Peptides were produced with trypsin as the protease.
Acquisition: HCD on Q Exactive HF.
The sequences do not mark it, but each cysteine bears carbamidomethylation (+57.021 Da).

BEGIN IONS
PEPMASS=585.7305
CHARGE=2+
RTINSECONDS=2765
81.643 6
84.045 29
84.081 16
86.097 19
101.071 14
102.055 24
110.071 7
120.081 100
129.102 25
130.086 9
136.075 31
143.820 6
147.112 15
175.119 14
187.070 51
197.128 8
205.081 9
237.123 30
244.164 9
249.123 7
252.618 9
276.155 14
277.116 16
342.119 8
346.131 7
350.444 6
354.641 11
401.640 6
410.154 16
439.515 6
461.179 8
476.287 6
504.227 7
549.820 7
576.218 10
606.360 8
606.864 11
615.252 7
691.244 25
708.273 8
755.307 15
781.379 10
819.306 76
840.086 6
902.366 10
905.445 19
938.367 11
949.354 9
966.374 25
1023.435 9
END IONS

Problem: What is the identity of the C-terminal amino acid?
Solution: Residue: glycine (G).

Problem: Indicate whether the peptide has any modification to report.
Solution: Yes. Mods: oxidation on M1.

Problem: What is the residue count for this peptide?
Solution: 10 residues.

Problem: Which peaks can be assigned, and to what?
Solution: 205.081 [y2 +EG] | 1023.435 [y9] | 342.119 [b3 +M(+15.99)GH] | 576.218 [b5 +YA] | 691.244 [b6 +D] | 346.131 [b6++] | 819.306 [b7 +Q] | 410.154 [b7++] | 966.374 [b8 +F] | 187.070 [y2-H2O] | 755.307 [b7-CH4SO] | 401.640 [b7-NH3++] | 949.354 [b8-NH3] | 249.123 [int FE-CO] | 277.116 [int FE] | 84.045 [Imm-E-H2O] | 101.071 [Imm-Q] | 102.055 [Imm-E] | 110.071 [Imm-H] | 120.081 [Imm-F] | 136.075 [Imm-Y]

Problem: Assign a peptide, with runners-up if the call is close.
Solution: M(+15.99)GHYADQFEG - 0.95